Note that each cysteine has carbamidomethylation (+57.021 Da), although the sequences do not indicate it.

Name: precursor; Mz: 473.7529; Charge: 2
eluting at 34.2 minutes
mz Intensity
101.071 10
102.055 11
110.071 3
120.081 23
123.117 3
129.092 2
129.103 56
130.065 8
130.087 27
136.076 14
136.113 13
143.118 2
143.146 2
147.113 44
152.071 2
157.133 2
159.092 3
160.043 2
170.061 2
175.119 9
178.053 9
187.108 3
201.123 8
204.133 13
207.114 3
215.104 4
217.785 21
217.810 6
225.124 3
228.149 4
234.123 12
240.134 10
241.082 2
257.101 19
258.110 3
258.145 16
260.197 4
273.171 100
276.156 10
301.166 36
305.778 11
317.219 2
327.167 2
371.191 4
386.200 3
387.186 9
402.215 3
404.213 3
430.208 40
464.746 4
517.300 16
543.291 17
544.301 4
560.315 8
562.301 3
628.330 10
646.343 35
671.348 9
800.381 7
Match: RTDGLQEK, 65%; or EEKRQEK, 30%
Measured neutral mass: 945.491 Da
Matched peaks, taking the likeliest candidate:
mz,ion
129.10,y(1)-H2O
147.11,y(1)
430.21,b(4)
130.09,y(1)-NH3
543.29,b(5)
258.15,y(2)-H2O
517.30,y(4)
102.06,imm. E
276.16,y(2)
101.07,imm. Q
387.19,y(3)-NH3
671.35,b(6)
800.38,b(7)
371.19,internal LQE
464.75,prec-H2O++
404.21,y(3)
386.20,y(3)-H2O
327.17,b(6)-H2O++

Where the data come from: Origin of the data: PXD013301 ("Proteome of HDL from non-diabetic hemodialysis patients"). The sample was taken from Homo sapiens. HDL isolated from EDTA plasma by stepwise KBr density-gradient ultracentrifugation; reduced, alkylated, trypsin-digested, C18 desalted; nano-RSLC C18 coupled to Q Exactive HF, Top 20 HCD data-dependent acquisition, label-free quantification. The protease used was trypsin.